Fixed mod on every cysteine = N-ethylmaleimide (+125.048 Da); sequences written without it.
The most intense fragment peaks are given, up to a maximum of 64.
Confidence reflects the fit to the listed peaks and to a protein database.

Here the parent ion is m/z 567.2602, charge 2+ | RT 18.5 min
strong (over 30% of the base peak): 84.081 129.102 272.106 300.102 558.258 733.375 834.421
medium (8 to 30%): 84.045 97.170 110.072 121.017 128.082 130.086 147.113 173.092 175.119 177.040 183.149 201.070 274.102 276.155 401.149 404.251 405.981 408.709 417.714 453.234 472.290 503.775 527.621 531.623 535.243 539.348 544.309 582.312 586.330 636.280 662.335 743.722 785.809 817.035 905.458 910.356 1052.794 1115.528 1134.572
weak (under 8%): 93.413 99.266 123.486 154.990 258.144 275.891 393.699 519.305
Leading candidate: CATAEEKEK (confidence 99%)
Modified residues: only the fixed ones
Precursor mass error: -1.1 ppm
Matched intensity: 65%
Cleavages seen: 7 of 8
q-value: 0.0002
Protein match: Hypoxia up-regulated protein 1 (Grp170, O46067)
Position in protein: 700-708
Observed mass: 1132.506 Da
Residues whose order the peaks leave open: none
Assignments: 84.045 [Imm-E-H2O] | 84.081 [Imm-K-NH3] | 129.102 [y1-H2O] | 130.086 [y1-NH3] | 147.113 [y1] | 173.092 [int AT] | 201.070 [a1] | 258.144 [y2-H2O] | 272.106 [a2] | 276.155 [y2] | 300.102 [b2] | 401.149 [b3] | 404.251 [y3] | 408.709 [y7-H2O++] | 417.714 [y7++] | 453.234 [y8++] | 558.258 [p-H2O++] | 662.335 [y5] | 733.375 [y6] | 834.421 [y7] | 905.458 [y8]

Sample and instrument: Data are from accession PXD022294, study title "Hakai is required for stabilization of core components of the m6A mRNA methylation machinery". Sample organism: Drosophila melanogaster. The sample: strain: S2R+; material: cells; genotype: control knockdown (lacZ dsRNA). The proteins underwent trypsin digestion. Fragmentation was carried out by HCD, with Q Exactive Plus as the instrument.